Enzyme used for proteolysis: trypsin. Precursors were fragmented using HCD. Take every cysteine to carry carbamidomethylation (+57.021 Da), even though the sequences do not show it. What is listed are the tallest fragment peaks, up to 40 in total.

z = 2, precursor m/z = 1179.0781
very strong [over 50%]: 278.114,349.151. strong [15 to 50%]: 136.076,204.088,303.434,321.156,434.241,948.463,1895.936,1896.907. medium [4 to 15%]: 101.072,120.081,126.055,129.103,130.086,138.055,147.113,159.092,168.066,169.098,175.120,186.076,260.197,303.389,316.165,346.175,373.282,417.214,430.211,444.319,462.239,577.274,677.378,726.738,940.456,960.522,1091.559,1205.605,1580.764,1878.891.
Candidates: {"GGYAIPAFNFNNMEQMQAIIK": 0.99}
Chemical formula: C106H161N27O30S2
Mass error: +3.1 ppm
Explained intensity: 72%
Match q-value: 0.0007
Neutral mass: 2356.142 Da
Order not fixed by the main ion series: G1-Y3, P6-F8, N9-N11, E14-Q17
Explained peaks:
- 147.113: y(1)
- 260.197: y(2)
- 373.282: y(3)
- 444.319: y(4)
- 960.522: y(8)
- 1091.559: y(9)
- 1205.605: y(10)
- 1580.764: y(13)
- 1895.936: y(16)
- 948.463: y(16)²⁺
- 278.114: b(3)
- 349.151: b(4)
- 462.239: b(5)
- 129.103: y(1)-H2O
- 130.086: y(1)-NH3
- 1878.891: y(16)-NH3
- 321.156: a(4)
- 434.241: a(5)
- 169.098: PA internal
- 316.165: PAF internal
- 430.211: PAFN internal
- 577.274: PAFNF internal
- 101.072: immonium Q
- 120.081: immonium F
- 136.076: immonium Y